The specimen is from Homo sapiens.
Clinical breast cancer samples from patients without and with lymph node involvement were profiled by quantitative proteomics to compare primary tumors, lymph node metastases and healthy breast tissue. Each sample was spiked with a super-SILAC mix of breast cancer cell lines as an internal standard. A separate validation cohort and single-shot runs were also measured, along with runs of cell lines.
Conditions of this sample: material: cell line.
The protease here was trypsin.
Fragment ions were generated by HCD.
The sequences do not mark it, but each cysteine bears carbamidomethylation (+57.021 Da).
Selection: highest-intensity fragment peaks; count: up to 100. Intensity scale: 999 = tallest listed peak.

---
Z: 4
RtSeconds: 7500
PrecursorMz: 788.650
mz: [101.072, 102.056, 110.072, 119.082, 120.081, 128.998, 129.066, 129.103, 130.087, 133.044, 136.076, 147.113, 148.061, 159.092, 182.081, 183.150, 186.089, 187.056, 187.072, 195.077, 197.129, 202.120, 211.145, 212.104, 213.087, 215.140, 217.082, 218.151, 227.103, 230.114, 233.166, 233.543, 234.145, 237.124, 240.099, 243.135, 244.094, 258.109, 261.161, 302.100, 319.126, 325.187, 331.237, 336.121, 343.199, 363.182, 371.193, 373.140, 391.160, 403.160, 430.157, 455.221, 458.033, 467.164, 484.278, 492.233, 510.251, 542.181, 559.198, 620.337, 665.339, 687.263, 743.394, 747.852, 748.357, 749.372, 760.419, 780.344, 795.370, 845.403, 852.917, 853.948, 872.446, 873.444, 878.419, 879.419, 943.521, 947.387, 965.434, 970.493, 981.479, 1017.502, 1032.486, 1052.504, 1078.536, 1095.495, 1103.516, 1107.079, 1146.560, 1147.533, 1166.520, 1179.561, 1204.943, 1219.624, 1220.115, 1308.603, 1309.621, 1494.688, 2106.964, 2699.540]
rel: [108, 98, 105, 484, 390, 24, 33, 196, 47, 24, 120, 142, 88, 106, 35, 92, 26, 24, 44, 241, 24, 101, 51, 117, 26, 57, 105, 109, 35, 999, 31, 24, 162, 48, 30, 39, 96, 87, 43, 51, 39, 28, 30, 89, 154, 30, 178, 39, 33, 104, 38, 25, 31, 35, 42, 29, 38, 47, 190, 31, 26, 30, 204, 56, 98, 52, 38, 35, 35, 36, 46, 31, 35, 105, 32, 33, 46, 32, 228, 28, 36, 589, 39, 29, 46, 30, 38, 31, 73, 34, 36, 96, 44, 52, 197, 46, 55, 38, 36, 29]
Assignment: TQLEQ[+0.9840]LPEHIKEPIWETLSEEKEESK
Reliability: 85%
Alternatives: TQLEQLPEHIKEPIWETLSEEKEESK as its M+1 isotope (10%)
Elemental formula: C139H219N33O50; Monoisotopic mass: 3150.5609 Da; Cleavages seen: 18 of 25; Source protein: Small ribosomal subunit protein uS10m (MRPS10, P82664); Residues: 175-200; Protein's organism: Homo sapiens
Identified fragments, taking the likeliest candidate:
230.114 b2
1017.502 y25(3+)
965.434 y8
129.103 y1-H2O
371.193 internal QLE
234.145 y2
343.199 b3
147.113 y1
212.104 b2-H2O
101.072 immonium Q
159.092 immonium W
110.072 immonium H
202.120 a2
748.357 y12(2+) 13C
102.056 immonium E
1179.561 y10
747.852 y12(2+)
749.372 y6
1219.624 y20(2+)
130.087 y1-NH3
1308.603 y11
852.917 y14(2+)
1078.536 y9
1494.688 y12
981.479 y16(2+)
879.419 y7 13C
878.419 y7
620.337 y5
363.182 y3
492.233 y4
325.187 b3-H2O
213.087 b2-NH3
455.221 b4-NH3